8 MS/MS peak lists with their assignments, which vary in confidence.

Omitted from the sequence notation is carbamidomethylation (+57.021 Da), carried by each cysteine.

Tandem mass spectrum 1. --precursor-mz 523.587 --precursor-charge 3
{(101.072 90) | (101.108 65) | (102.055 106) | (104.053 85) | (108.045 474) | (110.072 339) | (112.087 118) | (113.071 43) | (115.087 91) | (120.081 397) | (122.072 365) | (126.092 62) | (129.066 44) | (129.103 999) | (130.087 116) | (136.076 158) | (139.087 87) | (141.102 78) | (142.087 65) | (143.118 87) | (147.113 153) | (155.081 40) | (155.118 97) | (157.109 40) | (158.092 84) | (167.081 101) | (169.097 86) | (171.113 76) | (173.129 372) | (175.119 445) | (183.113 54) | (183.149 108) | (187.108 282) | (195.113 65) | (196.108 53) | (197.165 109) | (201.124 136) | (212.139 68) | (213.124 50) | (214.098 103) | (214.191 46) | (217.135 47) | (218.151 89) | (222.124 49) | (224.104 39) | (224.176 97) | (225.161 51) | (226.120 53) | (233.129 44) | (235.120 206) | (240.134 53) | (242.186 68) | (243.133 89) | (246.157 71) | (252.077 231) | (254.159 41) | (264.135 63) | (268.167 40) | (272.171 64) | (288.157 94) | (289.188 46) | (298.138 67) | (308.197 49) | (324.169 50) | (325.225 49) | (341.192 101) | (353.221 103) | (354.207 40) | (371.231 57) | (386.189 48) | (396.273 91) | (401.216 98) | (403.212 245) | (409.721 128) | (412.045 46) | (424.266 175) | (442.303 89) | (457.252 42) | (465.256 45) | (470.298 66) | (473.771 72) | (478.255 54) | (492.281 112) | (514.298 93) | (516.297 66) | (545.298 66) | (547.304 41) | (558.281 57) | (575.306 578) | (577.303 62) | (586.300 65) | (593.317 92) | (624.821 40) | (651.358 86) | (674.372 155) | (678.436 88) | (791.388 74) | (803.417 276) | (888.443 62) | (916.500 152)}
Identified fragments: 175.119 y(1) +R, 403.212 y(3) +PM, 516.297 y(4) +L, 324.169 y(5)++ +M, 791.388 y(7) +SG, 888.443 y(8) +P, 201.124 b(2) +SL, 157.109 y(1)-H2O, 158.092 y(1)-NH3, 386.189 y(3)-NH3, 183.113 b(2)-H2O, 173.129 a(2), 104.053 imm M, 112.087 imm R-NH3
Plausible peptides:
- SLLTS(+79.97)PPSGMLPMR at M+2 [0.70]
- SLLT(+79.97)SPPSGMLPMR at M+2 [0.15]
The peaks do not settle the modification site.

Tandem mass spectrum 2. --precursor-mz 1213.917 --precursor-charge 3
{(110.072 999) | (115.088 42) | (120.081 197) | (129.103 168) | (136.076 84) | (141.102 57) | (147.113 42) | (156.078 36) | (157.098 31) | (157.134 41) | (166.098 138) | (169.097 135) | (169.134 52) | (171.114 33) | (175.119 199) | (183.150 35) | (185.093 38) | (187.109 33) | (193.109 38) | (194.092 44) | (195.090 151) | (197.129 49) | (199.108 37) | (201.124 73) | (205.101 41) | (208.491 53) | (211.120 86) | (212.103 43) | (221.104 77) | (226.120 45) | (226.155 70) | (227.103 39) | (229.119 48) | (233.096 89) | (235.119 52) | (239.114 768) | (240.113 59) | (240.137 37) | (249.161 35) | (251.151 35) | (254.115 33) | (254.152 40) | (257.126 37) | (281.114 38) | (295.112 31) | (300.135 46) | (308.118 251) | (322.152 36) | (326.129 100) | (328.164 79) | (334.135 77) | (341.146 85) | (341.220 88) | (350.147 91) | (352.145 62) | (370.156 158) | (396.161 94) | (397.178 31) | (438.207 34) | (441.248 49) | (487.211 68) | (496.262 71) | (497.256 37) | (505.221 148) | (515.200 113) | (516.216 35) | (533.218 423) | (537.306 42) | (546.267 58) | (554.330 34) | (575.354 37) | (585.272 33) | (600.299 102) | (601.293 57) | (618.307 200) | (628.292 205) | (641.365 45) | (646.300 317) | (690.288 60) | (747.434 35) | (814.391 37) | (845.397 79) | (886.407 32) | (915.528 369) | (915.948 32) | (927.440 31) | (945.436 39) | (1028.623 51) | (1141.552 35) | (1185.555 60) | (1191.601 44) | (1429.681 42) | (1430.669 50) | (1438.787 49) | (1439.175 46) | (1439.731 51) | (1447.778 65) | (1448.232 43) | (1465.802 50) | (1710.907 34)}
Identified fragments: 175.119 y(1) +R, 575.354 y(5), 747.434 y(7) +TA, 915.528 y(9) +PA, 1028.623 y(10) +L, 239.114 b(2) +HT, 370.156 b(3) +M, 533.218 b(4) +Y, 646.300 b(5) +I, 814.391 b(7) +PA, 945.436 b(8) +M, 1141.552 b(10) +PV, 641.365 y(13)-H3PO4++, 1465.802 y(15)-H3PO4, 1439.175 y(27)-H2O++, 221.104 b(2)-H2O, 352.145 b(3)-H2O, 515.200 b(4)-H2O, 628.292 b(5)-H2O, 211.120 a(2), 505.221 a(4), 618.307 a(5), 141.102 int. PA-CO, 157.098 int. PS-CO, 169.097 int. PA, 169.134 int. PV-CO, 185.093 int. PS, 197.129 int. PV, 199.108 int. PE-CO, 201.124 int. SL, 205.101 int. TM-CO, 212.103 int. NP, 227.103 int. PE, 233.096 int. TM, 235.119 int. HP, 295.112 int. MY, 341.146 int. PEN, 350.147 int. PDH, 396.161 int. TMY, 496.262 int. PAMPV, 546.267 int. PVPDH, 690.288 int. PDHPEN, 110.072 imm H, 120.081 imm F, 136.076 imm Y
Plausible peptides:
- HTMYIPAMPVPDHPENPFPSS(+79.97)PSLPATASSIIR at M+2 [0.55]
- HTMYIPAMPVPDHPENPFPSSPS(+79.97)LPATASSIIR at M+2 [0.25]
- HTMYIPAMPVPDHPENPFPS(+79.97)SPSLPATASSIIR at M+2 [0.10]
The peaks do not settle the modification site.

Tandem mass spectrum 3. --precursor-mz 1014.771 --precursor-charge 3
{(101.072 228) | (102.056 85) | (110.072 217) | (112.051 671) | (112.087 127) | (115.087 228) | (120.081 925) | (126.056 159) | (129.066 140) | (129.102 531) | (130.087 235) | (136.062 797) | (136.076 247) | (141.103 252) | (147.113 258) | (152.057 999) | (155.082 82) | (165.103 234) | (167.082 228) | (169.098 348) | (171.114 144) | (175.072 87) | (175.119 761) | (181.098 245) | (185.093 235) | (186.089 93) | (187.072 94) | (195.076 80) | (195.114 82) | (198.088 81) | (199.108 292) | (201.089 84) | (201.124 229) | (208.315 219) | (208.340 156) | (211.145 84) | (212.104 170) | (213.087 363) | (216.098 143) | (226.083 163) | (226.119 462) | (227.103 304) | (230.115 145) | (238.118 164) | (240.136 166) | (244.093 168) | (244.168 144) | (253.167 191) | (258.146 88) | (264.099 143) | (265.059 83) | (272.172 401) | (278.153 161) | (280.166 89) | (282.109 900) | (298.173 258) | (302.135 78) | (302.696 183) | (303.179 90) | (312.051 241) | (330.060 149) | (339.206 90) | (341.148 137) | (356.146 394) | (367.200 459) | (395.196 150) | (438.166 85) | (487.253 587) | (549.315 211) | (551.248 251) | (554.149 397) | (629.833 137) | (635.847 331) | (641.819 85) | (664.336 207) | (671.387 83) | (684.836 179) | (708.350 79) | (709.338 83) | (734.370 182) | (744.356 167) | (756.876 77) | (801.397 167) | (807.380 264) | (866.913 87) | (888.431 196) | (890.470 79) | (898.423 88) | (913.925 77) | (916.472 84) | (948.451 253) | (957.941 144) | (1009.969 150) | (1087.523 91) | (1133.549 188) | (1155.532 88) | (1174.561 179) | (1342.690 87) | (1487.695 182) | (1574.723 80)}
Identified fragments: 175.119 y(1) +R, 303.179 y(2) +Q, 549.315 y(4) +FV, 664.336 y(5) +D, 801.397 y(6) +H, 888.431 y(7) +S, 1087.523 y(9) +AQ, 1174.561 y(10) +S, 1487.695 y(13) +PTD, 744.356 y(13)++, 1574.723 y(14) +S, 1009.969 y(18)++, 175.072 b(2) +SS, 554.149 b(5) +S(+79.97)PD, 244.093 b(3)-H3PO4, 341.148 b(4)-H3PO4, 101.072 imm Q, 102.056 imm E, 110.072 imm H, 112.087 imm R-NH3, 120.081 imm F
Plausible peptides:
- SSS(+79.97)PDIPEEPTVM(+15.99)SPTDSAQSHDFVQR at M+2 [0.90]
- S(+79.97)SSPDIPEEPTVM(+15.99)SPTDSAQSHDFVQR at M+2 [0.05]
The peaks do not settle the modification site.
Mods: phosphorylation on S3 and oxidation on M13
Matched intensity: 22%

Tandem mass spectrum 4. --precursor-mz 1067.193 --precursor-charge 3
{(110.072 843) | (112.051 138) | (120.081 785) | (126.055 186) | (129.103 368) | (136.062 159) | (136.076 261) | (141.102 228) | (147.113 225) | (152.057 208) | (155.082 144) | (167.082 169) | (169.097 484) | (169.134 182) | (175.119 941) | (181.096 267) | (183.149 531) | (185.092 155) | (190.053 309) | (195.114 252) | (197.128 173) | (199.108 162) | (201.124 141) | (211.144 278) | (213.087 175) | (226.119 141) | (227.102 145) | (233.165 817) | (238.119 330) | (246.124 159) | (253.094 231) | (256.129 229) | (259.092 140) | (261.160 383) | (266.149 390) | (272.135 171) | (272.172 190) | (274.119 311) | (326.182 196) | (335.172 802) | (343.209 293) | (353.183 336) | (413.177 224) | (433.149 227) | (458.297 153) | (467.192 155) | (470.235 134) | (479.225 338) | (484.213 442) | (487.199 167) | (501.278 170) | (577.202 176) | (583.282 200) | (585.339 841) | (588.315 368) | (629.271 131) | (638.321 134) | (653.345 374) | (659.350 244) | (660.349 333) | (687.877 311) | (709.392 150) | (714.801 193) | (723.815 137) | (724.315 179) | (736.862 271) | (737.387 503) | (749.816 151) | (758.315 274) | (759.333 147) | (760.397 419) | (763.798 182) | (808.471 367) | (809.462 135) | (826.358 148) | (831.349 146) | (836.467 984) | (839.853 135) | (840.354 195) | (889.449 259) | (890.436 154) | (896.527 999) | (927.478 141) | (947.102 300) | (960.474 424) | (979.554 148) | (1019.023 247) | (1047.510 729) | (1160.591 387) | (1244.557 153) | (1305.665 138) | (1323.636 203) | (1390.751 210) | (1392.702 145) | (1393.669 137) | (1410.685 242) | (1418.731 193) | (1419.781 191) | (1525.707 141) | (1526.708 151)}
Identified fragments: 175.119 y(1) +R, 195.114 y(3)++ +VD, 585.339 y(5) +PV, 896.527 y(8) +PTL, 272.135 b(2) +RD, 470.235 b(4) +PT, 638.321 b(6) +PA, 737.387 b(7) +V, 836.467 b(8) +V, 660.349 b(13)++, 1418.731 b(14) +V, 979.554 y(9)-H3PO4, 736.862 y(14)-H3PO4++, 808.471 a(8), 1390.751 a(14), 413.177 int. PSNN, 484.213 int. PSNNA, 583.282 int. PSNNAV
Plausible peptides:
- RDPTPAVVPSNNAVPIPS(+79.97)GTAT(+79.97)PTLPVVDR at M+1 [0.45]
- RDPTPAVVPSNNAVPIPSGT(+79.97)AT(+79.97)PTLPVVDR at M+1 [0.35]
The peaks do not settle the modification site.

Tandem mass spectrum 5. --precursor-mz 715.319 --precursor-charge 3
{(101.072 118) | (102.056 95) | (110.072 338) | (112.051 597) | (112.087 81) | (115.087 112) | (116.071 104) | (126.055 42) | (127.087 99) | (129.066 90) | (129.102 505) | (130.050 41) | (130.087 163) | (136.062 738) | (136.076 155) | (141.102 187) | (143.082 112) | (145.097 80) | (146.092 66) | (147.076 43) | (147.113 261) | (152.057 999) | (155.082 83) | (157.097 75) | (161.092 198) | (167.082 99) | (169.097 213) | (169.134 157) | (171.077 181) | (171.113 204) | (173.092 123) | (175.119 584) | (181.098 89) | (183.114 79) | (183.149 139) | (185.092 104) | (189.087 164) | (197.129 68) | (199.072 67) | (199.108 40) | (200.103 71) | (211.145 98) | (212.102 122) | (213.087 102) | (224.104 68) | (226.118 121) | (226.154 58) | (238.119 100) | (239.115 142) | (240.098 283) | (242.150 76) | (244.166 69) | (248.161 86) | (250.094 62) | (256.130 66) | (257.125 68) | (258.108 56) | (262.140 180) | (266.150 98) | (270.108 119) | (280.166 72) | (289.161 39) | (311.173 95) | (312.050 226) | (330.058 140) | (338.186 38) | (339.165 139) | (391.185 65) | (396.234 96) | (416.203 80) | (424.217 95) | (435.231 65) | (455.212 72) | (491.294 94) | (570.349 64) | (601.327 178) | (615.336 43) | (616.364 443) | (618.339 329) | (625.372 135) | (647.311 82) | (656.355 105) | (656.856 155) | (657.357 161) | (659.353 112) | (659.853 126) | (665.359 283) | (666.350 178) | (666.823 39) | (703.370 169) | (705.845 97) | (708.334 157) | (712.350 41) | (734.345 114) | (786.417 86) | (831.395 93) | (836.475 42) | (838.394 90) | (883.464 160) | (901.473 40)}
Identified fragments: 175.119 y(1) +R, 491.294 y(4) +TSK, 703.370 y(6) +PD, 901.473 y(8) +PT, 708.334 y(12)++, 189.087 b(2) +TS, 786.417 y(7)-H2O, 883.464 y(8)-H2O, 659.353 y(12)-H3PO4++, 171.077 b(2)-H2O, 258.108 b(3)-H2O, 161.092 a(2), 110.072 imm H, 112.087 imm R-NH3, 659.853 y(12)-H3PO4++ 13C
Plausible peptides:
- TSSTAS(+79.97)IPLS(+79.97)HPTPDTSKR at M+1 [0.15]
- TSSTAS(+79.97)IPLSHPT(+79.97)PDTSKR at M+1 [0.15]
- TSS(+79.97)TASIPLS(+79.97)HPTPDTSKR at M+1 [0.10]
- TSS(+79.97)TASIPLSHPT(+79.97)PDTSKR at M+1 [0.10]
The peaks do not settle the modification site.

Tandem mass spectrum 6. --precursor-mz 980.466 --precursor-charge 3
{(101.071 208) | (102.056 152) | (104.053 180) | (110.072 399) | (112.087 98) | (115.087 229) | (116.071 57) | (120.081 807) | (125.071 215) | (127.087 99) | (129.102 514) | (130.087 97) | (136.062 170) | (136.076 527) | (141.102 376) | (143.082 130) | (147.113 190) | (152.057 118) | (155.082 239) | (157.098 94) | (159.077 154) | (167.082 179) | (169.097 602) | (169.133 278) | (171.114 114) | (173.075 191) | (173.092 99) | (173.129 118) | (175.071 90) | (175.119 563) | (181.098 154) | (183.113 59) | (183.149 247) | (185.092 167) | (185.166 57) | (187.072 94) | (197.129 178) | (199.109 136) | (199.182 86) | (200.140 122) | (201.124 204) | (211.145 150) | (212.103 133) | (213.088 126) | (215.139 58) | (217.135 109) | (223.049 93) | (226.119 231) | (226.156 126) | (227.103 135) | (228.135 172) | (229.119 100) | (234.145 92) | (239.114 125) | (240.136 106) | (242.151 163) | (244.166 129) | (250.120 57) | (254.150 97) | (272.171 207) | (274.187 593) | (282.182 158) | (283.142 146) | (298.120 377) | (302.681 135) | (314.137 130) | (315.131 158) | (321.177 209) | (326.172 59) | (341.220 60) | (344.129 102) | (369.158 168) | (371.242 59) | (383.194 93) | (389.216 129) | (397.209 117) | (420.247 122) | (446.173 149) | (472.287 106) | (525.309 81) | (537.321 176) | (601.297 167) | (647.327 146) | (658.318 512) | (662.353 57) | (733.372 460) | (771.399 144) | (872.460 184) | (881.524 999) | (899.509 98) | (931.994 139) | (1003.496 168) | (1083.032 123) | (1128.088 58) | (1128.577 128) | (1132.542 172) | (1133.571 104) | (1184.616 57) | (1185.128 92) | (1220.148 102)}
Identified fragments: 175.119 y(1) +R, 274.187 y(2) +V, 389.216 y(3) +D, 601.297 y(5) +PD, 658.318 y(6) +G, 771.399 y(7) +L, 872.460 y(8) +T, 1003.496 y(9) +M, 1132.542 y(10) +E, 175.071 b(2) +SS, 315.131 b(4)-H2O, 446.173 b(5)-H2O, 102.056 imm E, 104.053 imm M, 112.087 imm R-NH3
Plausible peptides:
- SSGTMIVPRDS(+79.97)IEVGPVEMTLGPDDVR at M+2 [0.50]
- SSGT(+79.97)MIVPRDSIEVGPVEMTLGPDDVR at M+2 [0.30]
- S(+79.97)SGTMIVPRDSIEVGPVEMTLGPDDVR at M+2 [0.10]
The peaks do not settle the modification site.

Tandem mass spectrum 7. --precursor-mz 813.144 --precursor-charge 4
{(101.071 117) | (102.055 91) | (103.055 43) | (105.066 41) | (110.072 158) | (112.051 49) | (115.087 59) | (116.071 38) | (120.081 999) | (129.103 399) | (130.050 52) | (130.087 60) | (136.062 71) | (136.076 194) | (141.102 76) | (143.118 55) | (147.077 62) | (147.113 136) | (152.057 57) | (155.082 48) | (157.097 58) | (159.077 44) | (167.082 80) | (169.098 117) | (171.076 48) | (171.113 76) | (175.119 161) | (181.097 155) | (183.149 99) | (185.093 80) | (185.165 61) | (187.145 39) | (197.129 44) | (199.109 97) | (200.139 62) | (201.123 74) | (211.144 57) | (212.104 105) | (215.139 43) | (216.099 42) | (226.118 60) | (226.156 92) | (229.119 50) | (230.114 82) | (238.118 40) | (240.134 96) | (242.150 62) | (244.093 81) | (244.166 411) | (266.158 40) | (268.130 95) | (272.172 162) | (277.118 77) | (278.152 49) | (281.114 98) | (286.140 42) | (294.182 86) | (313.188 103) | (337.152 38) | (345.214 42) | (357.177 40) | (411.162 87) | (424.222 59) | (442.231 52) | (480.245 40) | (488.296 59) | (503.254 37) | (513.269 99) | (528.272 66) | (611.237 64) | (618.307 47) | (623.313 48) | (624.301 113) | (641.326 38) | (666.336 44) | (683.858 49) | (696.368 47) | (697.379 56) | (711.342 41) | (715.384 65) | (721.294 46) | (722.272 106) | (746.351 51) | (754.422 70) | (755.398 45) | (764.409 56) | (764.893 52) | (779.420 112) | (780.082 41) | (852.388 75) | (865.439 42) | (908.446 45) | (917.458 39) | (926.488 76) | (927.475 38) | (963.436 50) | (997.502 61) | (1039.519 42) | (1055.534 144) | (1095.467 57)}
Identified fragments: 147.113 y(1) +K, 244.166 y(2) +P, 411.162 y(3) +S(+79.97), 611.237 y(5) +AE, 852.388 y(7) +IQ, 1095.467 y(9) +DQ, 266.158 b(2) +KH, 424.222 b(4) +SA, 666.336 b(7) +NAG, 779.420 b(8) +L, 926.488 b(9) +F, 1055.534 b(10) +E, 528.272 b(10)++, 683.858 b(13)++ +PTL, 129.103 y(1)-H2O, 130.087 y(1)-NH3, 226.156 y(2)-H2O, 313.188 y(3)-H3PO4, 157.097 y(3)-H3PO4++, 442.231 y(4)-H3PO4, 513.269 y(5)-H3PO4, 641.326 y(6)-H3PO4, 721.294 y(6)-H2O, 722.272 y(6)-NH3, 754.422 y(7)-H3PO4, 963.436 y(8)-NH3, 997.502 y(9)-H3PO4, 618.307 b(12)-H2O++, 242.150 int. AGL, 268.130 int. PST-H2O, 286.140 int. PST, 357.177 int. LDQ, 101.071 imm Q, 102.055 imm E, 110.072 imm H, 120.081 imm F
Plausible peptides:
- KHSANAGLFEPTLPSTSTSNLDQIQAES(+79.97)PK at M+1 [0.95]
Mods: phosphorylation on S28
Matched intensity: 50%

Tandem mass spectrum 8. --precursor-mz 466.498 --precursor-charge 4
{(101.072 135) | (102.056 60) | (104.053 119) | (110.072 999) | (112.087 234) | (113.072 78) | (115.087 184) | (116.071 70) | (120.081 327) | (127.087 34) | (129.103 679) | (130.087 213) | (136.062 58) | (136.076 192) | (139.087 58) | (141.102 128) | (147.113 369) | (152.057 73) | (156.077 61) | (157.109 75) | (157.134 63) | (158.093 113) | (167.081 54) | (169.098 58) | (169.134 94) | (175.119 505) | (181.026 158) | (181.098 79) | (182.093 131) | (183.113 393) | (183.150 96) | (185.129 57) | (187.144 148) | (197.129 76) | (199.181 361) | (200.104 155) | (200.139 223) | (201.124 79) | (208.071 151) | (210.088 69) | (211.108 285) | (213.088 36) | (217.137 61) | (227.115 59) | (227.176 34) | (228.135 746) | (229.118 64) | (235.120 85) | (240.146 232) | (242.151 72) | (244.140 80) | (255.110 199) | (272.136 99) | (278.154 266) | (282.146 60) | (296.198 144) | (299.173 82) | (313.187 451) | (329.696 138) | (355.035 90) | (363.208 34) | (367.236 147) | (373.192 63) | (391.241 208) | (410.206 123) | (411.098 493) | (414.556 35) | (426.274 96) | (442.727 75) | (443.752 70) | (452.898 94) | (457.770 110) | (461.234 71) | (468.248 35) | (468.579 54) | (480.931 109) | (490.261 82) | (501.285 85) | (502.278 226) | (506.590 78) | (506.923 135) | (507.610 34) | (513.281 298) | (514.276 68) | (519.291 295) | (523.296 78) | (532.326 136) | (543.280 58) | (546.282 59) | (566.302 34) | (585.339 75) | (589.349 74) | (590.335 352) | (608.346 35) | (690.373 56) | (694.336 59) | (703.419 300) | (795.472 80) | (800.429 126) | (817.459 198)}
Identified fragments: 175.119 y(1) +R, 502.278 y(4) +PVM, 329.696 y(5)++ +R, 443.752 y(7)++ +ID, 227.176 b(2) +LI, 157.109 y(1)-H2O, 158.093 y(1)-NH3, 199.181 a(2), 102.056 imm E, 104.053 imm M, 112.087 imm R-NH3
Plausible peptides:
- LIPSRS(+79.97)LEIDRPVMR at M+1 [0.30]
- LIPS(+79.97)RSLEIDRPVMR at M+1 [0.25]
The peaks do not settle the modification site.

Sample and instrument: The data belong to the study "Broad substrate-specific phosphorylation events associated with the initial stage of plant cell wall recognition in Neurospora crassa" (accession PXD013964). Sample species: Neurospora crassa. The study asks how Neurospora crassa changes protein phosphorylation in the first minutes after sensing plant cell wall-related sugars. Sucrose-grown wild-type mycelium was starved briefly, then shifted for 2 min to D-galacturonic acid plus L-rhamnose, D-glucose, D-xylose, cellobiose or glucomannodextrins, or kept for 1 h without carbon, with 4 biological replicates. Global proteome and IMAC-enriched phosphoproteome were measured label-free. Mycelia lysed, reduced, alkylated, trypsin digested, C18 desalted; 200 µg peptides enriched for phosphopeptides by Fe3+-NTA IMAC; label-free LC-MS/MS on Q Exactive (HF) for global and phospho-proteome. Digested with trypsin.